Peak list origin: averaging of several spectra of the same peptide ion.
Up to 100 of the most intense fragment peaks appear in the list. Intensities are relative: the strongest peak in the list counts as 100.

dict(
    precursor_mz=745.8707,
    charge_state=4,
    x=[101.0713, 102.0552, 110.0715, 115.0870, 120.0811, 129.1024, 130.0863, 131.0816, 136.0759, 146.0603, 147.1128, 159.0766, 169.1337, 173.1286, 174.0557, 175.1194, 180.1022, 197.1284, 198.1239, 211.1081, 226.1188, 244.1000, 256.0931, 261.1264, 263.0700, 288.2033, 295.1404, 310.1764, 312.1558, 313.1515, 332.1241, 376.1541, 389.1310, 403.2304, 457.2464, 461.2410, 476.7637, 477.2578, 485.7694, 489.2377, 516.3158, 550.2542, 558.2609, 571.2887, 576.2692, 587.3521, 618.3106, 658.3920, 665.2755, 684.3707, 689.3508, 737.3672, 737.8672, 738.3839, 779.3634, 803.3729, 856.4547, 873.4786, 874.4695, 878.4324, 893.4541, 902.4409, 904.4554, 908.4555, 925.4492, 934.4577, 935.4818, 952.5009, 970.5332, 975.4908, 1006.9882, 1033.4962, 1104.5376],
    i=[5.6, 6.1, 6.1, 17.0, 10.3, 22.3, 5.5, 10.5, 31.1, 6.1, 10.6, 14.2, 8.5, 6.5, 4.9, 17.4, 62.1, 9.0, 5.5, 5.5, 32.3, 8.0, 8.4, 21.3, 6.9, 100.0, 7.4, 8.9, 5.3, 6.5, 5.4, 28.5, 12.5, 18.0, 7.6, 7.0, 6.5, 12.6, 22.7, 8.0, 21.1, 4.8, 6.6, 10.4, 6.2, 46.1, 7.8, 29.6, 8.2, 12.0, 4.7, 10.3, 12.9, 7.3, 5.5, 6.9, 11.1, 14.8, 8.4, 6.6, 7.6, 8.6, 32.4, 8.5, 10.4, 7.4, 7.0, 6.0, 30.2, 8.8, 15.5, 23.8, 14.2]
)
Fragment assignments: 175.1194: y1 | 288.2033: y2 | 403.2304: y3 | 516.3158: y4 | 587.3521: y5 | 658.3920: y6 | 873.4786: y8 | 970.5332: y9 | 485.7694: y9^2 | 261.1264: b2 | 376.1541: b3 | 489.2377: b4 | 576.2692: b5 | 689.3508: b6 | 856.4547: y8-NH3 | 476.7637: y9-H2O^2 | 477.2578: y9-NH3^2 | 197.1284: b2-CH4SO | 312.1558: b3-CH4SO | 558.2609: b5-H2O | 461.2410: a4 | 131.0816: SA-CO internal | 159.0766: SA internal | 198.1239: PQ-CO internal | 226.1188: PQ internal | 263.0700: M(+15.99)D internal | 295.1404: PQS-H2O internal | 313.1515: PQS internal | 550.2542: KEEY internal | 101.0713: imm(Q) | 102.0552: imm(E) | 136.0759: imm(Y) | 874.4695: y8 isotope
Interpretation: LM(+15.99)DLSIN(+0.98)KN(+0.98)WIDKEEYPQSAAIDLR
P(correct): 99%
Mods: oxidation on M2, deamidation on N7 and deamidation on N9; Molecular formula: C131H206N32O45S; Calculated monoisotopic mass: 2979.4536 Da; Share of listed intensity explained: 55%; Residues whose order the peaks leave open: L1-M2, N7-Y16, Q18-S19

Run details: The sample was taken from Escherichia coli. MS2 fragmentation method: HCD.